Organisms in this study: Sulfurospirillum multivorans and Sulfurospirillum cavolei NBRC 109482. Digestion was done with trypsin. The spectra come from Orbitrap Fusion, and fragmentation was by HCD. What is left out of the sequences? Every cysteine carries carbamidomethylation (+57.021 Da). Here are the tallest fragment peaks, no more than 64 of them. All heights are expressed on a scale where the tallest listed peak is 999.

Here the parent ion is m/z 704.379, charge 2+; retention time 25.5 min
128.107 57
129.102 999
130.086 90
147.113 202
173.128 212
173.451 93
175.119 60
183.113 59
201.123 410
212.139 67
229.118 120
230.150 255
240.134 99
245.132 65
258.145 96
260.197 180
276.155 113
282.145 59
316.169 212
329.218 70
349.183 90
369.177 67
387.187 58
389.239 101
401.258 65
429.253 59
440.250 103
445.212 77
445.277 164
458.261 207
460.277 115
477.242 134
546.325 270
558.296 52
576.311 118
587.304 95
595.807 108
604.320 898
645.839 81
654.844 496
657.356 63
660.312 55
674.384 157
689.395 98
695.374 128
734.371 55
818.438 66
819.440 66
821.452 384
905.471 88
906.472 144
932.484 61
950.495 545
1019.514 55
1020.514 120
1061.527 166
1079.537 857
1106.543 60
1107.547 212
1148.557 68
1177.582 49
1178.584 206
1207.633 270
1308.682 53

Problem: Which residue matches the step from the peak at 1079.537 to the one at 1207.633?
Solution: The gap amounts to 128.096; the matching residue is lysine (K) at residue mass 128.095.

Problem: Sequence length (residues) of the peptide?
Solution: Length: 12 residues.

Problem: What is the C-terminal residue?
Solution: Lysine, K.

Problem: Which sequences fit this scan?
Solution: VTKEEFQTGQLK
Probability correct: 99%

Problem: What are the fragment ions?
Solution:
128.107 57 none
129.102 999 y1-H2O
130.086 90 y1-NH3
147.113 202 y1
173.128 212 a2
173.451 93 none
175.119 60 none
183.113 59 b2-H2O
201.123 410 b2
212.139 67 internal TK-H2O
229.118 120 none
230.150 255 internal TK
240.134 99 internal KE-H2O
245.132 65 none
258.145 96 internal KE
260.197 180 y2
276.155 113 none
282.145 59 none
316.169 212 none
329.218 70 b3
349.183 90 none
369.177 67 internal KEE-H2O
387.187 58 internal KEE
389.239 101 none
401.258 65 none
429.253 59 none
440.250 103 b4-H2O
445.212 77 none
445.277 164 y4
458.261 207 b4
460.277 115 none
477.242 134 none
546.325 270 y5
558.296 52 none
576.311 118 none
587.304 95 b5
595.807 108 y10-NH3^2+
604.320 898 y10^2+
645.839 81 y11-H2O^2+
654.844 496 y11^2+
657.356 63 y6-NH3
660.312 55 none
674.384 157 y6
689.395 98 none
695.374 128 parent-H2O^2+
734.371 55 b6
818.438 66 none
819.440 66 none
821.452 384 y7
905.471 88 none
906.472 144 none
932.484 61 y8-H2O
950.495 545 y8
1019.514 55 none
1020.514 120 none
1061.527 166 y9-H2O
1079.537 857 y9
1106.543 60 none
1107.547 212 none
1148.557 68 b10
1177.582 49 none
1178.584 206 none
1207.633 270 y10
1308.682 53 y11